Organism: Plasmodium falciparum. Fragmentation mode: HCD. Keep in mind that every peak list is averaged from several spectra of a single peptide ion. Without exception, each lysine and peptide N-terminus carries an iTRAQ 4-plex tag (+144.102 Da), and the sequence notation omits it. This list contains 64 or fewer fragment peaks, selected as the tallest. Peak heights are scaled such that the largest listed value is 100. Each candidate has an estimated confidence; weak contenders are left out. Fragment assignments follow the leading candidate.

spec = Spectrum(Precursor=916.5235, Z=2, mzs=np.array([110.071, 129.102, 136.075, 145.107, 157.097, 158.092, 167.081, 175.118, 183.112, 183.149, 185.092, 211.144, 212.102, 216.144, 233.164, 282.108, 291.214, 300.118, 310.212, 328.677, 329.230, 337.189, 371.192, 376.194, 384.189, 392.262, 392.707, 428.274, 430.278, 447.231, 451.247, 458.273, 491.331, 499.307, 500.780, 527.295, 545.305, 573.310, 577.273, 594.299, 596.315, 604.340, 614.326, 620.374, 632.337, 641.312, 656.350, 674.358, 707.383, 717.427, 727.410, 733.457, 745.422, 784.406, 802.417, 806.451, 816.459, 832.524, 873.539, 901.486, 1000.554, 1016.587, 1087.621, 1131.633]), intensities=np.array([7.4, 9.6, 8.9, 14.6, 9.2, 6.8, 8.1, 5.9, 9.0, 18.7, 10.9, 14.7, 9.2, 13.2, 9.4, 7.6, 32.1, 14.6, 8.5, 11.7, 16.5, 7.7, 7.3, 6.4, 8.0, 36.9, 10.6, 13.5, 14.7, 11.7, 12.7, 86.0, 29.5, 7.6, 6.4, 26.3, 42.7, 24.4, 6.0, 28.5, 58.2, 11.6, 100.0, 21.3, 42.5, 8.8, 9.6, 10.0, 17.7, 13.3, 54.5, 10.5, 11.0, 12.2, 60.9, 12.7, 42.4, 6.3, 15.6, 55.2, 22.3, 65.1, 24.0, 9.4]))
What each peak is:
175.118,y1
376.194,y3
447.231,y4
594.299,y5
707.383,y6
806.451,y7
1016.587,y9
1087.621,y10
216.144,b1
329.230,b2
458.273,b3
545.305,b4
632.337,b5
745.422,b6
816.459,b7
158.092,y1-17
577.273,y5-17
527.295,b4-18
614.326,b5-18
727.410,b6-18
430.278,a3
604.340,a5
717.427,a6
183.149,internal-PI-28
211.144,internal-PI
310.212,internal-PIV
145.107,whole tag
Match: ALESSIAPIVIFASNR
Reliability: 0.99
PTMs: only the fixed ones
Molecular formula: C80[13C]3H138N21[15N]O24
Intensity explained: 54%
Cleavages seen: 13 of 15
Residues the ladder does not order: P8-I9, S14-N15